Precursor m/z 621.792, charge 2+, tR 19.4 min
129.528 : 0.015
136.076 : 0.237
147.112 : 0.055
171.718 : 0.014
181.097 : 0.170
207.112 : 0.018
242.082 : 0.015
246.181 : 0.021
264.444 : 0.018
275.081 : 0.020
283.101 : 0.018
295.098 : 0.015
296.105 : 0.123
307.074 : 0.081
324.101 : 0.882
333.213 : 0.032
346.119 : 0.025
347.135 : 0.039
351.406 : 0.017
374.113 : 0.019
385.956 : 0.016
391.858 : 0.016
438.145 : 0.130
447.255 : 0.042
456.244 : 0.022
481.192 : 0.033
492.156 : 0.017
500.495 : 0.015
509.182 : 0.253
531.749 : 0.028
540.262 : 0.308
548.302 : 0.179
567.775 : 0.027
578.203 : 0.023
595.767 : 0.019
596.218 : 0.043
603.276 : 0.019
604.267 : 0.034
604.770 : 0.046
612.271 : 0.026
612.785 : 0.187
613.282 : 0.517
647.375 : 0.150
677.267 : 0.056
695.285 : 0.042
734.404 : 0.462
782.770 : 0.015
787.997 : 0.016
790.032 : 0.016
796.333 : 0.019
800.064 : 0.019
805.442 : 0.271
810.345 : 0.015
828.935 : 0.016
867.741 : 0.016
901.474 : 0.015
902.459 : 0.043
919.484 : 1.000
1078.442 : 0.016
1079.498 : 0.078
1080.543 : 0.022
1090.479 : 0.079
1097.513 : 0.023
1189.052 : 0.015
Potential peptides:
  YC[Carbamidomethyl]NASVTNSVK | 99%
Chemical formula: C51H83N15O19S | Measured neutral mass: 1241.569 Da | Residues whose order the peaks leave open: none
Fragment annotation:
147.11 → y1
246.18 → y2
333.21 → y3
447.26 → y4
548.30 → y5
647.38 → y6
734.40 → y7
805.44 → y8
919.48 → y9
540.26 → y10(2+)
324.10 → b2
438.15 → b3
509.18 → b4
596.22 → b5
695.29 → b6
796.33 → b7
901.47 → y9-H2O
902.46 → y9-NH3
531.75 → y10-NH3(2+)
492.16 → b4-NH3
578.20 → b5-H2O
677.27 → b6-H2O
296.11 → a2
612.79 → prec-H2O(2+)
613.28 → prec-NH3(2+)
275.08 → internal-C[Carbamidomethyl]N
346.12 → internal-C[Carbamidomethyl]NA
136.08 → imm Y

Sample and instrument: Experimental condition: run type: standard. Fragmentation = HCD. No biological sample was used; the peptides were synthesised.